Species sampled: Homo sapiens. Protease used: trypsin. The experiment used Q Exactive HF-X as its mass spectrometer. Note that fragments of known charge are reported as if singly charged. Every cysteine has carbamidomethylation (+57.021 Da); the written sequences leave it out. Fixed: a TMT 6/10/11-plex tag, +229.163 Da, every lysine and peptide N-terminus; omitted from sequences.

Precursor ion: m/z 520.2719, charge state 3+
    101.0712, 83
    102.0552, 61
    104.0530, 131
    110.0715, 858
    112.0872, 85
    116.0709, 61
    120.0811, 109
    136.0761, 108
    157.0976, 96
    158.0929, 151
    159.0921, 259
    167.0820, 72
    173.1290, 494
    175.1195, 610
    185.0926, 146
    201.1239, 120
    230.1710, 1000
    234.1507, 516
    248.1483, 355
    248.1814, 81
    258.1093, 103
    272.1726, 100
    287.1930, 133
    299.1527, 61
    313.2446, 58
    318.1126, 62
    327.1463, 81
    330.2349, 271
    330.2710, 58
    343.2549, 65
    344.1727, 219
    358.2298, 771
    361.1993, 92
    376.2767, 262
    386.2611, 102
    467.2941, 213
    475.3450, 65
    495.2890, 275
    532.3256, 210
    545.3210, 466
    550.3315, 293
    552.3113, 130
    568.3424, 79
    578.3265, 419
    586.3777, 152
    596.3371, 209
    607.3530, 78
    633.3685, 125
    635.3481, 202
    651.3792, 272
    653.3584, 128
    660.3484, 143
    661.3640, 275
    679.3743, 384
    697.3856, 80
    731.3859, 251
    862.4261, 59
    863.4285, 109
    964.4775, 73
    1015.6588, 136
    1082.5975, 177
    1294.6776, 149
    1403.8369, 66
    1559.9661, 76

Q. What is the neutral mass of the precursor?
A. Multiplying (m/z − 1.00728) by 3 gives a neutral mass of 1557.794 Da.

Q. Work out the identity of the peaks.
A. immonium M (104.0530), immonium H (110.0715), immonium R-NH3 (112.0872), y1-NH3 (158.0929), immonium W (159.0921), y1 (175.1195), intact tag (230.1710), b3²⁺ (248.1483), int. ADA (258.1093), b1 (287.1930), int. MAD (318.1126), a2 (330.2349), y2-NH3 (344.1727), b2 (358.2298), y2 (361.1993), a3 (467.2941), b3 (495.2890), y4 (545.3210), a4 (568.3424), b4-H2O (578.3265), b4 (596.3371), y5 (660.3484), b5-H2O (679.3743), b5 (697.3856), y6 (731.3859), y7 (862.4261)

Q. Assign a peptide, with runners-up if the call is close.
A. GAHTTMADALWR
Match confidence: 0.99

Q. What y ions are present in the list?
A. y1, y2, y4, y5, y6 and y7.